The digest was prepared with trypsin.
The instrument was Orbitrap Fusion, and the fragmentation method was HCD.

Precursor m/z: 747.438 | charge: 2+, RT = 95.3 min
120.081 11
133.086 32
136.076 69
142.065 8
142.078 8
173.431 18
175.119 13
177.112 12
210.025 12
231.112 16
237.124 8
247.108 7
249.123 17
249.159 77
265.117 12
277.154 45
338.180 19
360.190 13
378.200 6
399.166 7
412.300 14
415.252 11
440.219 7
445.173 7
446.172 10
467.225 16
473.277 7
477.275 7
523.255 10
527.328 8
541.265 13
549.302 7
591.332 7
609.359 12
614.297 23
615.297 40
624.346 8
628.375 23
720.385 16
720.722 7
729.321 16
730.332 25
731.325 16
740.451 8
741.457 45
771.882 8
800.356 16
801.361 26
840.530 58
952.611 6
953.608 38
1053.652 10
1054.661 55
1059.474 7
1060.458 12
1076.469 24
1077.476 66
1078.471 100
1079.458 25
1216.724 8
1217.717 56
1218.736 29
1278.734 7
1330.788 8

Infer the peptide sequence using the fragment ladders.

Precursor m/z = 747.438, charge = 2+, neutral mass = 1492.861 Da.

From a start of water plus a proton (19.018), the y ions read from the C-terminal end:
y 412.300: +393.282 = a gap (residues unknown)
y 527.328: +115.028 = D
y 628.375: +101.047 = T
y 741.457: +113.082 = L/I
y 840.530: +99.073 = V
y 953.608: +113.078 = L/I
y 1054.661: +101.053 = T
y 1217.717: +163.056 = Y
y 1330.788: +113.071 = L/I
MH+ - last y ion: 163.08 = Y

b fragments, read from the N-terminus, starting with one proton (1.007):
b2 277.154: +276.147 = tentatively L/I + Y, order unknown
b3 440.219: +163.065 = Y
b4 541.265: +101.046 = T

Putting the steps together: YLYTLVLTD(393.282 Da). This is not a full sequence. L = Leu or Ile.

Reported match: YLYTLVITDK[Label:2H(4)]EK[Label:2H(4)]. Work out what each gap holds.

393.282 = K[Label:2H(4)]EK[Label:2H(4)] (calculated 393.283)
Peptide mass: 1492.863 Da (calculated).

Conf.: 0.99
Labelled peaks: 136.08 (imm(Y)), 237.12 (internal-YT-CO), 247.11 (internal-YT-H2O), 249.16 (a(2)), 265.12 (internal-YT), 277.15 (b(2)), 360.19 (internal-LYT-H2O), 378.20 (internal-LYT), 412.30 (y(3)), 440.22 (b(3)), 523.26 (b(4)-H2O), 527.33 (y(4)), 541.27 (b(4)), 609.36 (y(10)^2+), 628.38 (y(5)), 741.46 (y(6)), 840.53 (y(7)), 953.61 (y(8)), 1054.66 (y(9)), 1217.72 (y(10)), 1330.79 (y(11))